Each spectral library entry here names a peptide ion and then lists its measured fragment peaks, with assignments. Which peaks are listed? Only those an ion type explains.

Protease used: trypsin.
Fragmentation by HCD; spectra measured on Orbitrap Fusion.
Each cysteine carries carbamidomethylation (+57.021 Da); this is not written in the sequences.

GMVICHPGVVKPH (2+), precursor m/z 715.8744
133.043,10.1 imm. C(cam)
156.077,41.4 y1
161.074,16.2 a2
189.069,19.0 b2
235.119,58.8 y2-H2O
253.129,100.0 y2
254.150,18.8 int. PGV
288.137,41.3 b3
325.223,12.4 int. VKP
353.218,29.6 int. PGVV
381.224,15.0 y3
401.221,9.5 b4
481.312,30.2 int. PGVVK
572.305,8.0 y10++
636.380,7.5 y6
670.315,25.6 a6
698.310,26.9 b6
733.433,54.1 y7
870.490,9.9 y8
923.455,7.5 a9
951.448,12.9 b9
1030.520,20.3 y9
1050.516,17.4 b10
1143.600,12.2 y10
1178.611,21.5 b11
Estimated confidence: 99%

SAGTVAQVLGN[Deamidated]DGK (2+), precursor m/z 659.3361
129.102,100.0 y1-H2O
130.086,41.1 y1-NH3
131.082,52.6 a2
141.066,17.7 b2-H2O
147.113,68.0 y1
159.076,54.1 b2
186.123,19.7 y2-H2O
204.134,54.2 y2
216.098,32.1 b3
240.134,37.4 int. GTV-H2O
258.145,23.8 int. GTV
286.139,16.2 int. LGN[Deamidated]
299.135,66.9 b4-H2O
299.171,32.3 int. VAQ
317.145,29.4 b4
319.161,46.0 y3
398.203,34.9 b5-H2O
434.188,23.2 y4
469.240,16.1 b6-H2O
491.209,68.5 y5
604.293,47.0 y6
703.362,33.7 y7
814.391,24.1 y8-NH3
831.419,15.3 y8
884.445,19.7 y9-H2O
902.454,76.8 y9
1001.521,24.5 y10
Estimated confidence: 99%